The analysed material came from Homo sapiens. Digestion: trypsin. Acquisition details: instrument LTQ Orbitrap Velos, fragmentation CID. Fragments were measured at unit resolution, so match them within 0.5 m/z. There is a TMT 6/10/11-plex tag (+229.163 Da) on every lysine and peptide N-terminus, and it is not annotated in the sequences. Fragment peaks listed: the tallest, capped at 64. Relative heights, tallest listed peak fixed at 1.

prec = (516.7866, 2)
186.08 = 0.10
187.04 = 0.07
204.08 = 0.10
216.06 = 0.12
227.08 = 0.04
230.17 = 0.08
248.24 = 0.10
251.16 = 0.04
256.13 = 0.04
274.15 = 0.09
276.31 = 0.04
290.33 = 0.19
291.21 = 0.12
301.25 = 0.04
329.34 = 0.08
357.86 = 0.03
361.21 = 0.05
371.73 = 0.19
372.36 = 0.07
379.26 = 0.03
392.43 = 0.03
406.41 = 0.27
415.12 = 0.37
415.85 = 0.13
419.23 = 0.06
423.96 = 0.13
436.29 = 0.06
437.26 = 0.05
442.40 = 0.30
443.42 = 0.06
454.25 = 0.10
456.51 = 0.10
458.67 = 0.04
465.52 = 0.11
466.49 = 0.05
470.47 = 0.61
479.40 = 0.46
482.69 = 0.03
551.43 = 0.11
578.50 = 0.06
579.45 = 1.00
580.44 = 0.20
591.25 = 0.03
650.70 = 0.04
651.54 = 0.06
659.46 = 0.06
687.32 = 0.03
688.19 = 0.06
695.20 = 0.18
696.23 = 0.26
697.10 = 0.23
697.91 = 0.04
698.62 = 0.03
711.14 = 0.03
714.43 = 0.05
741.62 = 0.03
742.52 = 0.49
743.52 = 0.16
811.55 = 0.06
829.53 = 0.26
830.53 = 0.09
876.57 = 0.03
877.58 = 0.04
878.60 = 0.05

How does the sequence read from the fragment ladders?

Since the precursor at m/z 516.7866 has charge 2+, its neutral mass is 1031.559 Da.

Reading the y ions from the C-terminus, with water plus a proton (19.018) as the start:
y2 204.08: +185.06 = a gap (could be A + N, or G + Q, in either order)
y3 291.21: +87.13 = S
y4 454.25: +163.04 = Y
y5 591.25: +137.00 = H
The whole peptide (MH+) lies 441.32 above the last y ion, matching a gap (could be D + P, or L/I + V, after taking off the terminal +229.16, in either order)

In the b series, reading runs from the N-terminus and begins at a proton (1.007):
b1 329.34: +328.33 = V with the terminal +229.16
b2 442.40: +113.06 = L/I
b3 579.45: +137.05 = H
b4 742.52: +163.07 = Y
b5 829.53: +87.01 = S
From: last b ion; to: whole peptide (MH+ - H2O); difference: 185.03 = a gap (could be A + N, or G + Q, in either order)

From these steps alone: VLHYS[185.06 Da]. Any L could be I.

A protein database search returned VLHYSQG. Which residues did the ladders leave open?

- QG: calculated 185.080, observed 185.06
Total: 1031.560 Da calculated, 1031.559 Da from the precursor.

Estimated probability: 0.99
Ions assigned:
- y2-H2O, 186.08
- y2, 204.08
- y3-NH3, 274.15
- y3, 291.21
- a1, 301.25
- b1, 329.34
- y4-H2O, 436.29
- b2, 442.40
- b2 iso1, 443.42
- y4, 454.25
- b6-H2O²⁺, 470.47
- b6²⁺, 479.40
- a3, 551.43
- b3, 579.45
- b3 iso1, 580.44
- y5, 591.25
- y6-NH3, 687.32
- b4, 742.52
- b4 iso1, 743.52
- b5-H2O, 811.55
- b5, 829.53
- b5 iso1, 830.53